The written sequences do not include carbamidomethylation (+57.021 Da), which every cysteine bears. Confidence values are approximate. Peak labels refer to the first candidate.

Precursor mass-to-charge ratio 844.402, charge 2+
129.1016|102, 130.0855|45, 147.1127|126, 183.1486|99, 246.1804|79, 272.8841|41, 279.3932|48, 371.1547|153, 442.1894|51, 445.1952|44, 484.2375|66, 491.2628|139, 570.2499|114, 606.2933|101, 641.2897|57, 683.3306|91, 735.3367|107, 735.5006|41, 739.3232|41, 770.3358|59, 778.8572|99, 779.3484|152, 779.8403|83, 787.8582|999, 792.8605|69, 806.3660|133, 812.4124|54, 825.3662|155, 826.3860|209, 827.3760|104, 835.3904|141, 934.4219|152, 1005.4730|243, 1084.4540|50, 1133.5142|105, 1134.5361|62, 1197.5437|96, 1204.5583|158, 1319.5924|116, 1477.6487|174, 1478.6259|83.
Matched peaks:
147.1127  y1+ +K
246.1804  y2+ +V
491.2628  y4+ +MN
606.2933  y5+ +D
735.3367  y6+ +E
806.3660  y7+ +A
934.4219  y8+ +Q
1005.4730  y9+ +A
1133.5142  y10+ +Q
1204.5583  y11+ +A
1319.5924  y12+ +D
1477.6487  y14+ +GT
739.3232  y14++
787.8582  y15++ +P
484.2375  b5+
683.3306  b7+ +AQ
1197.5437  b12+
129.1016  y1-H2O+
130.0855  y1-NH3+
778.8572  y15-H2O++
779.3484  y15-NH3++
183.1486  a2+
835.3904  precursor-H2O++
371.1547  internal-PGTD
442.1894  internal-PGTDA
570.2499  internal-PGTDAQ
Potential peptides:
* IPGTDAQAQAEDMNVK (confident)
Modified residues: none; Chemical formula: C69H114N20O27S; Theoretical neutral mass: 1686.7883 Da; Explained intensity: 77%; Bonds covered: 13 of 15; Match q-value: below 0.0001; Protein: Mitotic deacetylase-associated SANT domain protein (MIDEAS, Q6PJG2); Residues: 575-590; Observed mass: 1686.789 Da

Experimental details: The biological source of the sample is Homo sapiens. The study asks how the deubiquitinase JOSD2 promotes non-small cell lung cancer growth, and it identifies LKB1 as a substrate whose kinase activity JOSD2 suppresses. Sample details: material: cell lysate affinity pull-down. Enzymatic digestion was performed using trypsin. Measured on Q Exactive Plus (HCD).